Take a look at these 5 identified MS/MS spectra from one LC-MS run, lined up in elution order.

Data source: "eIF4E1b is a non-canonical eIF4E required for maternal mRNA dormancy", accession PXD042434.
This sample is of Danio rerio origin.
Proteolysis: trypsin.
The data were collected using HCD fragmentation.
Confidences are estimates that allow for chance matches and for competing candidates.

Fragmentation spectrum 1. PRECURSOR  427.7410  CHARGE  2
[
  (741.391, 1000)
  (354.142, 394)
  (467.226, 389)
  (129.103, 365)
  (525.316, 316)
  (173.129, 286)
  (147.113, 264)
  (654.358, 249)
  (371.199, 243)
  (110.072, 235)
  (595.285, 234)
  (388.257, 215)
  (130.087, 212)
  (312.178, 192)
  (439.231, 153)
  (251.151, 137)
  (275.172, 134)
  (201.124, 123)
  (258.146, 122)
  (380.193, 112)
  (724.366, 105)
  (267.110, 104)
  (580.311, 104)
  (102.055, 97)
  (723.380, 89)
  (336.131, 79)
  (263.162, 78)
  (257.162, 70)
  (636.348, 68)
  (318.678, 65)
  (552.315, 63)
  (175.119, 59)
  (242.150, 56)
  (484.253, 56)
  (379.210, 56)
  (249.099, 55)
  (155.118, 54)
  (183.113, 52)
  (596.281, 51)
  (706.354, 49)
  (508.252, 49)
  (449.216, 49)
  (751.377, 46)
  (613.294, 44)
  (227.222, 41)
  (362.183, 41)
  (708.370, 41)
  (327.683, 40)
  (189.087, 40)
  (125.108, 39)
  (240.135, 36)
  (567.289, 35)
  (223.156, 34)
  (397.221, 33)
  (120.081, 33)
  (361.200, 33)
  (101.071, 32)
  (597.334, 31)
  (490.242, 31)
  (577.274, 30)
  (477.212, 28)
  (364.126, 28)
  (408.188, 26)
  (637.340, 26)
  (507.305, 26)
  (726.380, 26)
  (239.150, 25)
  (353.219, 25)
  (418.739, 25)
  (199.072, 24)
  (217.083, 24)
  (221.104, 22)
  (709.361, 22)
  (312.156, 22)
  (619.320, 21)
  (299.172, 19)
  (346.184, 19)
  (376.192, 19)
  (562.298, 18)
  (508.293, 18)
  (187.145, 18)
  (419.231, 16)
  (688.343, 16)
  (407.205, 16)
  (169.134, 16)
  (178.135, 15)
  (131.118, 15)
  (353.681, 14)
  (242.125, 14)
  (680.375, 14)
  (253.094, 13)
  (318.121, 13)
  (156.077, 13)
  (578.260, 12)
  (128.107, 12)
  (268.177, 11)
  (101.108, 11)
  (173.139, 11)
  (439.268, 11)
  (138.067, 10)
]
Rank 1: LSEHLQK (prob. 99%)
Modified residues: none
Molecular formula: C37H63N11O12
Explained intensity: 80%
Interpreted peaks: 101.071 -> immonium Q, 101.108 -> immonium K, 102.055 -> immonium E, 110.072 -> immonium H, 129.103 -> y1-18, 130.087 -> y1-17, 147.113 -> y1, 173.129 -> a2, 183.113 -> b2-18, 189.087 -> int(SE-28), 199.072 -> int(SE-18), 201.124 -> b2, 217.083 -> int(SE), 223.156 -> int(HL-28), 242.150 -> int(LQ), 249.099 -> int(EH-18), 251.151 -> int(HL), 257.162 -> y2-18, 258.146 -> y2-17, 263.162 -> y4^2+, 267.110 -> int(EH), 275.172 -> y2, 312.156 -> b3-18, 318.678 -> y5-18^2+, 327.683 -> y5^2+, 336.131 -> int(SEH-18), 354.142 -> int(SEH), 362.183 -> int(EHL-18), 371.199 -> y6^2+, 379.210 -> int(HLQ), 380.193 -> int(EHL), 388.257 -> y3, 418.739 -> precursor-18^2+, 419.231 -> precursor-17^2+, 439.231 -> a4, 449.216 -> b4-18, 467.226 -> b4, 507.305 -> y4-18, 508.252 -> int(EHLQ), 508.293 -> y4-17, 525.316 -> y4, 552.315 -> a5, 562.298 -> b5-18, 580.311 -> b5, 636.348 -> y5-18, 654.358 -> y5, 680.375 -> a6, 708.370 -> b6, 723.380 -> y6-18, 724.366 -> y6-17, 741.391 -> y6

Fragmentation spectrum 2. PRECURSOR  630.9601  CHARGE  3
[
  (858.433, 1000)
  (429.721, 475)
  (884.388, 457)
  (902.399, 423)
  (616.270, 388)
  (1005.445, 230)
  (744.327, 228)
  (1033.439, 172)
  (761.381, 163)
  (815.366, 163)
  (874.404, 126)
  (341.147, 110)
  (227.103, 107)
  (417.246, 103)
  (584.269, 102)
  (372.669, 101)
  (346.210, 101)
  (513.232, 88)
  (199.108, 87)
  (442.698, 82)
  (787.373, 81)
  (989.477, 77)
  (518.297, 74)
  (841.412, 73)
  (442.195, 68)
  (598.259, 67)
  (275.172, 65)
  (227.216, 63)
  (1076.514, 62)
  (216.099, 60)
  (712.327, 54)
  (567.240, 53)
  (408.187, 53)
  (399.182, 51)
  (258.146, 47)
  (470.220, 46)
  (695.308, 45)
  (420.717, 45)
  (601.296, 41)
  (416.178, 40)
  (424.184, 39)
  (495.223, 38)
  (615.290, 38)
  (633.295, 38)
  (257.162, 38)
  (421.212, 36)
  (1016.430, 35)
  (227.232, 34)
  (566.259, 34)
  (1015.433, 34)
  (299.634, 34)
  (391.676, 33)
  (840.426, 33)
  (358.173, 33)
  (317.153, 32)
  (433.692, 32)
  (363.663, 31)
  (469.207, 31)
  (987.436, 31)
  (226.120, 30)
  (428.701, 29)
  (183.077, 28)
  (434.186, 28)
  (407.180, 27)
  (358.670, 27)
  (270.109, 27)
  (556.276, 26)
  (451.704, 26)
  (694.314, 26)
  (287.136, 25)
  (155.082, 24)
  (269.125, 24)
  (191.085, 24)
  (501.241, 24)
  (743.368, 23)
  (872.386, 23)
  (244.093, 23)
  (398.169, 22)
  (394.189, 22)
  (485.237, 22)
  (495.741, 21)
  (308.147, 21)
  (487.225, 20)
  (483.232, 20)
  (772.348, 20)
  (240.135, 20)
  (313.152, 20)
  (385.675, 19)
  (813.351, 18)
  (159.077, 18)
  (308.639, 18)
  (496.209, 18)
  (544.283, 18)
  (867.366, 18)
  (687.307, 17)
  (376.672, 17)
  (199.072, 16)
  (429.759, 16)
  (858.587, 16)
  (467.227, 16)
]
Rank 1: ERNTDQASMPENTAAQK (prob. 99%)
Modified residues: none
Molecular formula: C74H123N25O31S
Explained intensity: 82%
Interpreted peaks: 159.077 -> int(AS), 199.108 -> int(PE-28), 216.099 -> int(NT), 227.103 -> int(PE), 244.093 -> int(DQ), 257.162 -> y2-18, 258.146 -> y2-17, 269.125 -> b2-17, 275.172 -> y2, 287.136 -> int(QAS), 299.634 -> b5-18^2+, 308.639 -> b5^2+, 341.147 -> int(PEN), 346.210 -> y3, 358.173 -> int(NTAA), 363.663 -> b6-18^2+, 372.669 -> b6^2+, 399.182 -> b7-18^2+, 408.187 -> b7^2+, 416.178 -> int(TDQA), 417.246 -> y4, 420.717 -> y8-18^2+, 421.212 -> y8-17^2+, 429.721 -> y8^2+, 442.195 -> int(PENT), 442.698 -> b8-18^2+, 451.704 -> b8^2+, 483.232 -> b4-18, 487.225 -> int(RNTD), 501.241 -> b4, 513.232 -> int(PENTA), 518.297 -> y5, 584.269 -> int(PENTAA), 598.259 -> b5-18, 616.270 -> b5, 687.307 -> y13-17^2+, 743.368 -> y7-18, 744.327 -> b6, 761.381 -> y7, 787.373 -> a7, 815.366 -> b7, 840.426 -> y8-18, 841.412 -> y8-17, 858.433 -> y8, 874.404 -> a8, 884.388 -> b8-18, 902.399 -> b8, 989.477 -> y9, 1005.445 -> a9, 1015.433 -> b9-18, 1016.430 -> b9-18 isotope, 1033.439 -> b9, 1076.514 -> y10

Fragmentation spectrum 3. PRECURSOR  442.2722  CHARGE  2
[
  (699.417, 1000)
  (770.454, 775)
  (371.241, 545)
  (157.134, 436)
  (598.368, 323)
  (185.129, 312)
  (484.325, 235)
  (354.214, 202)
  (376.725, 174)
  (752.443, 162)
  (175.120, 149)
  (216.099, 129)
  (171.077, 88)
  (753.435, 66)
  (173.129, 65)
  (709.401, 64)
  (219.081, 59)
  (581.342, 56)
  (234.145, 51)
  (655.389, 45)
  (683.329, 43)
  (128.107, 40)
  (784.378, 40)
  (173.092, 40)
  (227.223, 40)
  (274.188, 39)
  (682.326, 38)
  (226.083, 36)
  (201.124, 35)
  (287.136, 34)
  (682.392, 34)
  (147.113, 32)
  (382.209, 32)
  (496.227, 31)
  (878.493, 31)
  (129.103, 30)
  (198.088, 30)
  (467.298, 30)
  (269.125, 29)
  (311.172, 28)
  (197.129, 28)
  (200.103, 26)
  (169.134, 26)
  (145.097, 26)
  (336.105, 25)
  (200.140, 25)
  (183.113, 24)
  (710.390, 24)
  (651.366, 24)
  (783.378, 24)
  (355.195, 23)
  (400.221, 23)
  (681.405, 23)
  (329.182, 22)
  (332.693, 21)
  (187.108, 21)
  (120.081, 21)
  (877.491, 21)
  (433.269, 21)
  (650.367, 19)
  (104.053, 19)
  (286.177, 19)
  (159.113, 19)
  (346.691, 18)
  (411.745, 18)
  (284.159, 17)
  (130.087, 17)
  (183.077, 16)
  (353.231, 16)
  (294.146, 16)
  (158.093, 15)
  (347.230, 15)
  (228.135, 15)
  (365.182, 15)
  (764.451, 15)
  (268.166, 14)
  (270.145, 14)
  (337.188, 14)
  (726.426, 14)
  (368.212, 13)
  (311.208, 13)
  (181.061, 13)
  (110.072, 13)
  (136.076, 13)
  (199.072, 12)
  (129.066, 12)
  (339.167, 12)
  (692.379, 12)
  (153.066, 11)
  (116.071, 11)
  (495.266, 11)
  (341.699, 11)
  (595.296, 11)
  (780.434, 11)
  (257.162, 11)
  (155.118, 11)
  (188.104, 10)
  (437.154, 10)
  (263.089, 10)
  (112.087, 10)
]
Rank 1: IATNLPVR (prob. 99%)
Modified residues: none
Molecular formula: C39H70N12O11
Explained intensity: 78%
Interpreted peaks: 112.087 -> immonium R-17, 145.097 -> int(AT-28), 157.134 -> a2, 158.093 -> y1-17, 169.134 -> int(PV-28), 173.092 -> int(AT), 175.120 -> y1, 185.129 -> b2, 188.104 -> int(TN-28), 197.129 -> int(PV), 198.088 -> int(TN-18), 200.140 -> int(NL-28), 216.099 -> int(TN), 228.135 -> int(NL), 257.162 -> y2-17, 268.166 -> b3-18, 269.125 -> int(ATN-18), 274.188 -> y2, 286.177 -> b3, 287.136 -> int(ATN), 311.172 -> int(TNL-18), 329.182 -> int(TNL), 341.699 -> y6-17^2+, 353.231 -> y3-18, 354.214 -> y3-17, 371.241 -> y3, 376.725 -> y7-18^2+, 382.209 -> b4-18, 400.221 -> b4, 433.269 -> precursor-18^2+, 467.298 -> y4-17, 484.325 -> y4, 581.342 -> y5-17, 598.368 -> y5, 681.405 -> y6-18, 682.392 -> y6-17, 699.417 -> y6, 752.443 -> y7-18, 753.435 -> y7-17, 770.454 -> y7

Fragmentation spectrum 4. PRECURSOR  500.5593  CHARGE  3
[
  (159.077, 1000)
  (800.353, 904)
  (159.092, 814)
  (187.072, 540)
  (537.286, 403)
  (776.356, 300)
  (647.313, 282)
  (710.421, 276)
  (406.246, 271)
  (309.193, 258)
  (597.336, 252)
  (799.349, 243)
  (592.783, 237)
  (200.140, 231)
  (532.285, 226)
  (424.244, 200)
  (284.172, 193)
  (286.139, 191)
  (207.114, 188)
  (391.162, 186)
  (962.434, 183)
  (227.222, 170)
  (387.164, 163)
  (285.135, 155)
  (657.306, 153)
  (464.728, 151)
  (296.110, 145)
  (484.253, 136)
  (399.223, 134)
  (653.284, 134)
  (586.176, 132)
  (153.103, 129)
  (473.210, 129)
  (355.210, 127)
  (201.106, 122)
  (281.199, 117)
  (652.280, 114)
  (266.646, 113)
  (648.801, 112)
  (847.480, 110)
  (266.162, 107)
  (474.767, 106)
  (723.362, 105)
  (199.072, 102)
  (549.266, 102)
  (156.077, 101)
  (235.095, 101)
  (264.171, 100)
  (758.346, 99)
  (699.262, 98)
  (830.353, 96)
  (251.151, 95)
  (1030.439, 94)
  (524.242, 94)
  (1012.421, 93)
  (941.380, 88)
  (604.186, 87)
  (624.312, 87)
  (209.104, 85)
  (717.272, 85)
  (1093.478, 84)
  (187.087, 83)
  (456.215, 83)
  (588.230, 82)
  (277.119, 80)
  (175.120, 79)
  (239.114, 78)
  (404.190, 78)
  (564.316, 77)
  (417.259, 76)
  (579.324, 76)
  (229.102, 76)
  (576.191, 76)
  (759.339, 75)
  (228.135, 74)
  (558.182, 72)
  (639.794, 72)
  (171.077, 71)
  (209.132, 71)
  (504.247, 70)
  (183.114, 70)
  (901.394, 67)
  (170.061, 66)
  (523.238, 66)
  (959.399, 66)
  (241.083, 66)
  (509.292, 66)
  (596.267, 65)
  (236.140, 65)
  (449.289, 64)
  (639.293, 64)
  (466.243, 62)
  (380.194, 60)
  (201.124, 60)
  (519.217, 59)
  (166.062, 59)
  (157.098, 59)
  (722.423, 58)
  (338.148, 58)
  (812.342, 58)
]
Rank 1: GEESC[+45.9877]THLIEAHK (prob. 90%)
Interpreted peaks: 159.077 -> a2, 187.072 -> b2, 266.162 -> y2-18, 284.172 -> y2, 338.148 -> int(EAH), 355.210 -> y3, 424.244 -> y7^2+, 466.243 -> y4-18, 474.767 -> y8^2+, 484.253 -> y4, 549.266 -> y9^2+, 579.324 -> y5-18, 592.783 -> y10^2+, 597.336 -> y5, 657.306 -> y11^2+, 710.421 -> y6, 847.480 -> y7

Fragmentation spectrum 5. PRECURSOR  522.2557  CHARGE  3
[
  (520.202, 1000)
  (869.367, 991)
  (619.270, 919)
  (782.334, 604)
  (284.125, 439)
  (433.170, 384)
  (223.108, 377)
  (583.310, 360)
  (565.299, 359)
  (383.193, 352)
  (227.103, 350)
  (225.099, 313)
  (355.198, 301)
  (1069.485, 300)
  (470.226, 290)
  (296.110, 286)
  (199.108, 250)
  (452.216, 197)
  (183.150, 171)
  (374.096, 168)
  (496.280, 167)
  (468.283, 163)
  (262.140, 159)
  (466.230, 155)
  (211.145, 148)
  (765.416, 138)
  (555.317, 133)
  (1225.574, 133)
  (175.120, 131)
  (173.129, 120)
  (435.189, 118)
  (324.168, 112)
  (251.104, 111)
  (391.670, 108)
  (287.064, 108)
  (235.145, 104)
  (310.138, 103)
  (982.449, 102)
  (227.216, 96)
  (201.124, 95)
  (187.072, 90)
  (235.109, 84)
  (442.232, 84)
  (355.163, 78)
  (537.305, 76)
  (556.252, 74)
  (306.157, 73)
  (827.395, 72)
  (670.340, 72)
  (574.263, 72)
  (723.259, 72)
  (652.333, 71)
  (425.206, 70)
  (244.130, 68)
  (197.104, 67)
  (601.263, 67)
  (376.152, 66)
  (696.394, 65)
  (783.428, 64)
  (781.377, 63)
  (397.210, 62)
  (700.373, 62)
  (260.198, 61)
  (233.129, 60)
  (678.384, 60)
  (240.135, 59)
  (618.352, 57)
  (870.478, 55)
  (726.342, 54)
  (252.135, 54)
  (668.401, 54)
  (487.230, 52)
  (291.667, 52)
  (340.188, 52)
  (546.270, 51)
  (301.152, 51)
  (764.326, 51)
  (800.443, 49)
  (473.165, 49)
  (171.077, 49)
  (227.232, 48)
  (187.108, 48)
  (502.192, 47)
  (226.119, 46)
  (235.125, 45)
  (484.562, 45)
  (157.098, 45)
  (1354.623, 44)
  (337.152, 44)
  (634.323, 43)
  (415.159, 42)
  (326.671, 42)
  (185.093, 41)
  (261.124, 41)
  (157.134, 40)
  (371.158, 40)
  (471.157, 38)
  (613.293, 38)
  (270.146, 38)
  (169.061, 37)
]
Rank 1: LPEGVSISYVSHC[+45.9877]K (prob. 90%)
Interpreted peaks: 157.098 -> int(GV), 169.061 -> int(EG-18), 173.129 -> int(SI-28), 183.150 -> a2, 187.072 -> int(EG), 187.108 -> int(VS), 197.104 -> int(SH-28), 199.108 -> int(PE-28), 201.124 -> int(SI), 211.145 -> b2, 223.108 -> int(SY-28), 225.099 -> int(SH), 226.119 -> int(GVS-18), 227.103 -> int(PE), 244.130 -> int(GVS), 251.104 -> int(SY), 284.125 -> int(PEG), 287.064 -> int(HC[+45.9877]), 296.110 -> y2, 306.157 -> int(VSH-18), 310.138 -> y5^2+, 324.168 -> int(VSH), 340.188 -> b3, 374.096 -> int(SHC[+45.9877]), 383.193 -> int(PEGV), 391.670 -> y6^2+, 397.210 -> b4, 415.159 -> y3-18, 433.170 -> y3, 435.189 -> y7^2+, 468.283 -> a5, 470.226 -> int(PEGVS), 473.165 -> int(VSHC[+45.9877]), 484.562 -> y13^3+, 487.230 -> int(YVSH), 496.280 -> b5, 502.192 -> y4-18, 520.202 -> y4, 555.317 -> a6, 565.299 -> b6-18, 583.310 -> b6, 601.263 -> y5-18, 613.293 -> y11^2+, 619.270 -> y5, 668.401 -> a7, 678.384 -> b7-18, 696.394 -> b7, 726.342 -> y13^2+, 764.326 -> y6-18, 765.416 -> b8-18, 782.334 -> y6, 783.428 -> b8, 869.367 -> y7, 982.449 -> y8, 1069.485 -> y9, 1225.574 -> y11, 1354.623 -> y12